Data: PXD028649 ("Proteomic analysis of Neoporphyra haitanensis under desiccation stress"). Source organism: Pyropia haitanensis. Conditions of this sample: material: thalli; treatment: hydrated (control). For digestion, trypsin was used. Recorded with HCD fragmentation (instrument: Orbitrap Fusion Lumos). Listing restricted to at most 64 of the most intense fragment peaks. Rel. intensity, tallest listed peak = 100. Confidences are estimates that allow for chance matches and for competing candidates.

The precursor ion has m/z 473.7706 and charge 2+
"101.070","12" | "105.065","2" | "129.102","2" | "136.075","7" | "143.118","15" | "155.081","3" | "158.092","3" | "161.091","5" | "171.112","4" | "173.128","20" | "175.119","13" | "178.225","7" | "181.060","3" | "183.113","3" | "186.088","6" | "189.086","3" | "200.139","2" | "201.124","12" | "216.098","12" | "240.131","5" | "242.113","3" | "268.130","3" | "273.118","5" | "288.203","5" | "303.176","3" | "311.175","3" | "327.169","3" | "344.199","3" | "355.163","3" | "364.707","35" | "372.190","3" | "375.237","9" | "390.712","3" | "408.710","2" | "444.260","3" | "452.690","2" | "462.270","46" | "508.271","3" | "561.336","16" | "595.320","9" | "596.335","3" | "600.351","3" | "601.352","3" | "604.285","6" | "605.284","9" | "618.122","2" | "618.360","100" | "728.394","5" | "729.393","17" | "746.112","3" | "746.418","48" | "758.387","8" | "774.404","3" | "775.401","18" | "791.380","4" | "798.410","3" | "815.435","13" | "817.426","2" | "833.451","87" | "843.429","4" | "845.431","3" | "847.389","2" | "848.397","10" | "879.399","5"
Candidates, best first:
1) ISQGVSSLR	near certain
Elemental formula: C39H71N13O14; Error: +2.4 ppm; Neutral mass: 945.527 Da
Fragment annotation:
- imm Q, 101.070
- y1-NH3, 158.092
- a2, 173.128
- y1, 175.119
- b2-H2O, 183.113
- int QG, 186.088
- b2, 201.124
- int SQ, 216.098
- int SQG, 273.118
- y2, 288.203
- b3-H2O, 311.175
- y7-H2O 2+, 364.707
- int SQGV, 372.190
- y3, 375.237
- y8-NH3 2+, 408.710
- y4-H2O, 444.260
- y4, 462.270
- y5, 561.336
- y6-H2O, 600.351
- y6, 618.360
- y7-NH3, 729.393
- y7, 746.418
- y8-H2O, 815.435
- y8, 833.451